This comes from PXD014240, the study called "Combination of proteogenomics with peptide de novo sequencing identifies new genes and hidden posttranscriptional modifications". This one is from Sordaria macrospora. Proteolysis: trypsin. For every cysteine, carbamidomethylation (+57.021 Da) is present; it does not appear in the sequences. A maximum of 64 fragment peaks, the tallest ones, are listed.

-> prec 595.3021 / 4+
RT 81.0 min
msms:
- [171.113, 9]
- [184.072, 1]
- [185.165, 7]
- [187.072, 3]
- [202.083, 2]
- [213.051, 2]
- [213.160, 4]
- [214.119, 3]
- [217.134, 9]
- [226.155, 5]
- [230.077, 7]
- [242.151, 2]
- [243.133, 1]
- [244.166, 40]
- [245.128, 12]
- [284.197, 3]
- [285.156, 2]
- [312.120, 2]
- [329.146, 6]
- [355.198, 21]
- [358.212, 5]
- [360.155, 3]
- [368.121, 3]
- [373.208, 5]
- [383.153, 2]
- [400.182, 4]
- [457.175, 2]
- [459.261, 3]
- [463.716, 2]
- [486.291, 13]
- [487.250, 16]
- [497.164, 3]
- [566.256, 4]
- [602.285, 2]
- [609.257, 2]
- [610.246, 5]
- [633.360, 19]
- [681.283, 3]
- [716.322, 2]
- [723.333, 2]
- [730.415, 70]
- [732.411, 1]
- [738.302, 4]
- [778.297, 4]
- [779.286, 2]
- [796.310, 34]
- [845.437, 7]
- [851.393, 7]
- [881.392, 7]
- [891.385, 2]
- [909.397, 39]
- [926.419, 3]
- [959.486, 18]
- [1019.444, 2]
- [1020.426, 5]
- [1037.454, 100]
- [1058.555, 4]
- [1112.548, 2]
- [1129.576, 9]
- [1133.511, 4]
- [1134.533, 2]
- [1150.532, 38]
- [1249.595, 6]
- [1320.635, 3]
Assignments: 171.113 VA internal, 185.165 IV-CO internal, 187.072 b2, 202.083 ND-CO internal, 213.160 IV internal, 214.119 VN internal, 217.134 PF-CO internal, 226.155 y2-H2O, 230.077 ND internal, 242.151 IQ internal, 243.133 IE internal, 244.166 y2, 245.128 PF internal, 284.197 IVA internal, 285.156 AVN internal, 329.146 VND internal, 355.198 y3-H2O, 358.212 PFI internal, 360.155 DPF internal, 368.121 HDD internal, 373.208 y3, 400.182 AVND internal, 486.291 y4, 497.164 EHDD internal, 566.256 b5, 633.360 y5, 681.283 b6, 730.415 y6, 778.297 b7-H2O, 779.286 b7-NH3, 796.310 b7, 845.437 y7, 891.385 b8-H2O, 909.397 b8, 959.486 y8, 1019.444 b9-H2O, 1020.426 b9-NH3, 1037.454 b9, 1058.555 y9, 1112.548 y10-NH3, 1129.576 y10, 1133.511 b10-NH3, 1150.532 b10, 1249.595 b11, 1320.635 b12
Leading candidate: N[Deamidated]AIEHDDIQIVAVNDPFIEPK
ID confidence: 95%
Precursor error: -0.4 ppm; Matched intensity: 89%; Bond coverage: 16 of 20; Measured neutral mass: 2377.179 Da; Residues whose order the peaks leave open: N1-A2, I3-H5, P20-K21